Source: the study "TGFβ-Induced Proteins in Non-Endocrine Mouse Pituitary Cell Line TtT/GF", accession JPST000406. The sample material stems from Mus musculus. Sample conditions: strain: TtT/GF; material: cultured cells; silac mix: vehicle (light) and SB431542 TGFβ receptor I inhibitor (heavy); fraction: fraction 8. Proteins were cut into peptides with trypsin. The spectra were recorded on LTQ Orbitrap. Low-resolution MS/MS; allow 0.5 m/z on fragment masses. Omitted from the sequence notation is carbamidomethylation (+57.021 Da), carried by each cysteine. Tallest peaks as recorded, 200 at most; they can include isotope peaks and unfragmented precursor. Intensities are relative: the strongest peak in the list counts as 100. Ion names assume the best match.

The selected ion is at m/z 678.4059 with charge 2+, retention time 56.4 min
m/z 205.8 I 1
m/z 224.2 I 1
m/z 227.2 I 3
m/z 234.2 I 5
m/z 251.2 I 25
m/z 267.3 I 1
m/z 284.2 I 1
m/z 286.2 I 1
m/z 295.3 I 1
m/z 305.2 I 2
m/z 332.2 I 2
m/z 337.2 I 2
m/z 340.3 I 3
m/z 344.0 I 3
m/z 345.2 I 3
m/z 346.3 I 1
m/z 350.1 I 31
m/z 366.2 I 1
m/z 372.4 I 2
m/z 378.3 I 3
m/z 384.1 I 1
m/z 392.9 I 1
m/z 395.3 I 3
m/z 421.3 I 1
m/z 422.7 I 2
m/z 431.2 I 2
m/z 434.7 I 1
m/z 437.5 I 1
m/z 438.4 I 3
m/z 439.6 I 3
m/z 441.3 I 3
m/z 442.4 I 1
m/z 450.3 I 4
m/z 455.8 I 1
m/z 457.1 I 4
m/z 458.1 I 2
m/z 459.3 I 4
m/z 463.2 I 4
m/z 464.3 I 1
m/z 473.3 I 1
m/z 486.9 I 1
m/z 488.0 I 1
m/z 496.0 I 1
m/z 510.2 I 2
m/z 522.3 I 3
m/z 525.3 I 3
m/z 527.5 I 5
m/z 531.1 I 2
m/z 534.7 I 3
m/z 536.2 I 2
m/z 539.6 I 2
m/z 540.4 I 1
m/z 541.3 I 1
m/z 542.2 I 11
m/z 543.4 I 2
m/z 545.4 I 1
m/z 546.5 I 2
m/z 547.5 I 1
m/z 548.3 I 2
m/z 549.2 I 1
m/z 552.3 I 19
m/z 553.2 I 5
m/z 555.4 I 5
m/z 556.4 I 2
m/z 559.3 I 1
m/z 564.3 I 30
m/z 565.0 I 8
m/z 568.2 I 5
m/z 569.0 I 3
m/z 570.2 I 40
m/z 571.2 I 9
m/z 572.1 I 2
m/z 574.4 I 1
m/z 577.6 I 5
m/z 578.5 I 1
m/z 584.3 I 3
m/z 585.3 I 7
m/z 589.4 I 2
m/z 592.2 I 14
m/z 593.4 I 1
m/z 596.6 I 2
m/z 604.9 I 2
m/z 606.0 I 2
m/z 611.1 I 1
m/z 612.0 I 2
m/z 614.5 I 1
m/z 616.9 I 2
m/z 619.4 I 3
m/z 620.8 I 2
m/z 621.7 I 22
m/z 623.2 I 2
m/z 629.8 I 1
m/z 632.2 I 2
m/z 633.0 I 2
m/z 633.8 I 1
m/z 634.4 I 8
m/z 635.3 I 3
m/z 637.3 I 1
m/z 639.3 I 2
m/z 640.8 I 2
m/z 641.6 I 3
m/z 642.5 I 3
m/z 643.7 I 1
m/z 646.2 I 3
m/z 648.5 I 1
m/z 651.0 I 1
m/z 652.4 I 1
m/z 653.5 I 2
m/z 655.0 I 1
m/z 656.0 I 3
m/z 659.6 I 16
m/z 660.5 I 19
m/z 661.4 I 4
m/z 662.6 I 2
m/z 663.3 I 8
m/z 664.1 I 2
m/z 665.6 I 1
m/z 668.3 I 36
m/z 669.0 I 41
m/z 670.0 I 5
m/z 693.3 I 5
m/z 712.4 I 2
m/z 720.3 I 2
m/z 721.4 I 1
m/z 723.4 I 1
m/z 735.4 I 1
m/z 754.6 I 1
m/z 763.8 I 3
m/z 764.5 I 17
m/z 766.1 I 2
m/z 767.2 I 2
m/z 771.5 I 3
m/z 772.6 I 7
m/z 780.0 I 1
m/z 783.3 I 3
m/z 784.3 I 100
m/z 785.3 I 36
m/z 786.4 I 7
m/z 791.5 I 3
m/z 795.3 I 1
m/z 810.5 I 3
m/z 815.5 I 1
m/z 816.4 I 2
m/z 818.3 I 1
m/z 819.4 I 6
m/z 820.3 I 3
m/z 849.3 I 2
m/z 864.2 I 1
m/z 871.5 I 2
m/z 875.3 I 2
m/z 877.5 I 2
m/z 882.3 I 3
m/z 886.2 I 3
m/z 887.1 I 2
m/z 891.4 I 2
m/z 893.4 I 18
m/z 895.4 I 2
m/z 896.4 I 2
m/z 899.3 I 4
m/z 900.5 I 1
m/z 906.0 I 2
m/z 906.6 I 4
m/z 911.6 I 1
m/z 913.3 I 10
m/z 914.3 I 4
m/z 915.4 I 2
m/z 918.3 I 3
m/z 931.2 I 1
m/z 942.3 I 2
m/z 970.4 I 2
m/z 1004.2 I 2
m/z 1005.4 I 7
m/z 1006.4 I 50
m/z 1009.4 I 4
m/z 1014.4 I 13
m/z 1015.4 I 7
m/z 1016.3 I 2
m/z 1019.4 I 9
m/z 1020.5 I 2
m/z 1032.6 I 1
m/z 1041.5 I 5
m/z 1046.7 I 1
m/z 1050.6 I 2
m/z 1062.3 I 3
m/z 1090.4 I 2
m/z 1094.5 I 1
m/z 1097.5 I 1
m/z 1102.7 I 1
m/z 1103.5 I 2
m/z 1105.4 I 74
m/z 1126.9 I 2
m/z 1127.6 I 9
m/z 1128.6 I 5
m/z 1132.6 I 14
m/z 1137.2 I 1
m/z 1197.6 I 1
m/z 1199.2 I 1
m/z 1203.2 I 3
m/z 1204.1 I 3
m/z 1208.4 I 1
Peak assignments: 450.3 y4 | 693.3 y6 +QD | 764.5 y7 +A | 893.4 y8 +E | 1006.4 y9 +L | 1105.4 y10 +V | 621.7 y11^2 +H | 251.2 b2 +IH | 350.1 b3 +V | 463.2 b4 +L | 592.2 b5 +E | 663.3 b6 +A | 791.5 b7 +Q | 1019.4 b9 +DL | 1132.6 b10 +I | 564.3 a5 | 669.0 p-H2O^2 | 464.3 b4 iso1 | 1020.5 b9 iso1
Top hit: IHVLEAQDLIAK(+6.02)
How sure: secure, 99%
PTMs: a heavy SILAC label on K12 | Formula: C55[13C]6H104N16O18 | Calculated monoisotopic mass: 1354.7916 Da | Precursor error: +4.2 ppm | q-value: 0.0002 | Observed mass: 1354.797 Da | Order not shown by the fragments: A11-K12